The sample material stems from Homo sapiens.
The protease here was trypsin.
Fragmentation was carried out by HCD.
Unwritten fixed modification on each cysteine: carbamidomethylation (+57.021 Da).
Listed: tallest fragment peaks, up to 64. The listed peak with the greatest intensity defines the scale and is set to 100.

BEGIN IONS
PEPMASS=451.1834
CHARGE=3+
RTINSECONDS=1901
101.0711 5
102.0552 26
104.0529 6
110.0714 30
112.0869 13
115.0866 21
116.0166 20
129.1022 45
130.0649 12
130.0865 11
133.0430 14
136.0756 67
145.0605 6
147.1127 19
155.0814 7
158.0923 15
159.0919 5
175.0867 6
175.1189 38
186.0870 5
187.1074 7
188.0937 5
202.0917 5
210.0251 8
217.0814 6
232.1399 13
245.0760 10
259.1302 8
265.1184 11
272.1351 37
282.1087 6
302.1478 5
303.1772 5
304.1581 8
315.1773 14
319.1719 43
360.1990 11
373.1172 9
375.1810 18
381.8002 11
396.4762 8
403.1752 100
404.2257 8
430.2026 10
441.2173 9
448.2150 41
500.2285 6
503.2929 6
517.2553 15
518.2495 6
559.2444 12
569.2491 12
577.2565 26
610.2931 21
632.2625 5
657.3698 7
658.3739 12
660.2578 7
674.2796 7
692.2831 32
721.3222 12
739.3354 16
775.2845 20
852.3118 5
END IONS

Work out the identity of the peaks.
| m/z | ion |
|---|---|
| 175.1189 | y(1) |
| 232.1399 | y(2) |
| 319.1719 | y(3) |
| 448.2150 | y(4) |
| 577.2565 | y(5) |
| 692.2831 | y(6) |
| 852.3118 | y(7) |
| 272.1351 | b(2) |
| 403.1752 | b(3) |
| 202.0917 | b(3)²⁺ |
| 500.2285 | b(4) |
| 660.2578 | b(5) |
| 775.2845 | b(6) |
| 158.0923 | y(1)-NH3 |
| 302.1478 | y(3)-NH3 |
| 430.2026 | y(4)-H2O |
| 559.2444 | y(5)-H2O |
| 674.2796 | y(6)-H2O |
| 375.1810 | a(3) |
| 632.2625 | a(5) |
| 145.0605 | internal SG |
| 217.0814 | internal ES |
| 245.0760 | internal DE |
| 373.1172 | internal PCD |
| 102.0552 | imm. E |
| 104.0529 | imm. M |
| 112.0869 | imm. R-NH3 |
| 133.0430 | imm. C(cam) |

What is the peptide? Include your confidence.
RDMPCDEESGR
ID confidence: confident

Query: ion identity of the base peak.
What appears at m/z 403.1752 is b(3), namely the first 3 residues (RDM), charge 1+.

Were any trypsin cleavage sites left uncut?
Yes; the enzyme missed 1, after R1.

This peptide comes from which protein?
Laminin subunit beta-3 (LAMB3, Q13751), residues 440 to 450.

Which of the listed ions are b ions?
b2, b3, b4, b5 and b6.